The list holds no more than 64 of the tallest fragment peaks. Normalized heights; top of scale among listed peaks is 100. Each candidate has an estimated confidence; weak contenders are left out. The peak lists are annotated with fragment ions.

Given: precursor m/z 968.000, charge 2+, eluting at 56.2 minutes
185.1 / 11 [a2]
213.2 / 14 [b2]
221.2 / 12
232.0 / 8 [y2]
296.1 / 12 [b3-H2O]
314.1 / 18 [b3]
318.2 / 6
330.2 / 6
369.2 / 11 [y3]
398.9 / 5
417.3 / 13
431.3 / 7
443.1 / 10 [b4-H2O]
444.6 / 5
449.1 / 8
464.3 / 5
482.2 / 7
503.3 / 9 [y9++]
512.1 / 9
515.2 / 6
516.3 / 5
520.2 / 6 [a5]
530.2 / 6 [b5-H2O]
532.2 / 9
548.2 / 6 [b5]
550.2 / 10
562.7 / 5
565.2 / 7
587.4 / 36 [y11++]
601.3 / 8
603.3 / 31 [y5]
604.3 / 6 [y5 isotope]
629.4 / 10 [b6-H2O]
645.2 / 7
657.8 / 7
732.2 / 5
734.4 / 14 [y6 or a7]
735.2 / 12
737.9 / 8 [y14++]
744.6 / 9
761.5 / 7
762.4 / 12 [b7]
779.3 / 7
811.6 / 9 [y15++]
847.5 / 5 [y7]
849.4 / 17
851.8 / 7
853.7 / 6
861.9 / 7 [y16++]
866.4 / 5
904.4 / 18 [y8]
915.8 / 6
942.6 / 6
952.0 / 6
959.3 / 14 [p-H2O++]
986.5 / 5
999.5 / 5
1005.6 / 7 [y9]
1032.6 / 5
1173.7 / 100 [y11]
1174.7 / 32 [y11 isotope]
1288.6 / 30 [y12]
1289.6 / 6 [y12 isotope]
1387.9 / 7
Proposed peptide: IVTFSVDPATGIMPHHGR (0.99)
Mods: none | Formula: C86H135N25O24S | Backbone bonds with an ion: 12 of 17 | Source protein: Succinate--CoA ligase [ADP-forming] subunit beta (sucC, A0A1S1P7B2) | Position in protein: 154-171

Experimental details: Sampled organism(s): Methylorubrum extorquens PA1. Experimental condition: strain: PA1; material: bacterial cells. The digestion used trypsin. The measurements used Orbitrap Fusion as the mass spectrometer and HCD for fragmentation. Expect fragment mass errors of up to 0.5 m/z.